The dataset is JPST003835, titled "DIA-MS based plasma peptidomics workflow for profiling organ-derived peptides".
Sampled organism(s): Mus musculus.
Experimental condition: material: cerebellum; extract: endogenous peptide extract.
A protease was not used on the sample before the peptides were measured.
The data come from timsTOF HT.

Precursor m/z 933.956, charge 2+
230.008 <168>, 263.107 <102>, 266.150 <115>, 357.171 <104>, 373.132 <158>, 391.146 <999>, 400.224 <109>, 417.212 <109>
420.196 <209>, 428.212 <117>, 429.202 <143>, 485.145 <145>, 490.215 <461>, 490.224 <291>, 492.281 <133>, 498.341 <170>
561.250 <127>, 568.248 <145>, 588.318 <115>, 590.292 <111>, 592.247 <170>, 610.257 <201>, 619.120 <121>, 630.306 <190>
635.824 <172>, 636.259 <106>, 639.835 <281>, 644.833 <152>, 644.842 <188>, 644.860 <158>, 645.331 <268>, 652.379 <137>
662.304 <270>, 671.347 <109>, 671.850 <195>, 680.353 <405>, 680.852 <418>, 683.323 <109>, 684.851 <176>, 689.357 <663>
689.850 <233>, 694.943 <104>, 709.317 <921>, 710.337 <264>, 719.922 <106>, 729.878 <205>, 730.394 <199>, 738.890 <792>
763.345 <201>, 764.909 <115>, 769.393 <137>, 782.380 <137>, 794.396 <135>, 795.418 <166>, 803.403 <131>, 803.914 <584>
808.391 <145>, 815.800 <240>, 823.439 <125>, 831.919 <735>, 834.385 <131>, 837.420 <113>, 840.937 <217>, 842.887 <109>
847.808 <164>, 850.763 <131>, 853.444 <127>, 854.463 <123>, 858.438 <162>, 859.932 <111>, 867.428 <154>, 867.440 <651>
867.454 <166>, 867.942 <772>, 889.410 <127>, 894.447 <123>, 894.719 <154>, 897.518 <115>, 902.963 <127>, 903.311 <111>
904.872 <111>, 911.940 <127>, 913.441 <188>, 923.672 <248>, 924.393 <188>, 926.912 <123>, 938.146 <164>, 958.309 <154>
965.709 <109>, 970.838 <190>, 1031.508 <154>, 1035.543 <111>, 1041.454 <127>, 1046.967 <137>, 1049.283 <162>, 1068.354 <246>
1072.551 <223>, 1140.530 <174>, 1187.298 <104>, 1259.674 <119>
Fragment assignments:
  391.15 y4
  490.22 y5 +V
  561.25 y6 +A
  662.30 y7 +T
  763.35 y8 +T
  834.39 y9 +A
  840.94 y16^2+
  610.26 b5
  709.32 b6 +V
  837.42 b7 +K
  689.36 b13^2+
  738.89 b14^2+ +V
  803.40 b15^2+ +E
  831.92 b16^2+ +G
  867.44 b17^2+ +A
  373.13 y4-H2O
  592.25 b5-H2O
  644.83 b12-H2O^2+
  645.33 b12-NH3^2+
  680.35 b13-H2O^2+
  680.85 b13-NH3^2+
  729.88 b14-H2O^2+
  794.40 b15-H2O^2+
  858.44 b17-H2O^2+
  867.94 b17^2+ isotope
Peptide call: EGPYYVKPVATTAVEGAD - 0.99
Modified residues: none | Calculated monoisotopic mass: 1865.9047 Da | Explained intensity: 45% | Backbone bonds with an ion: 13 of 17 | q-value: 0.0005 | Protein: 26S proteasome non-ATPase regulatory subunit 5 (Psmd5, Q8BJY1)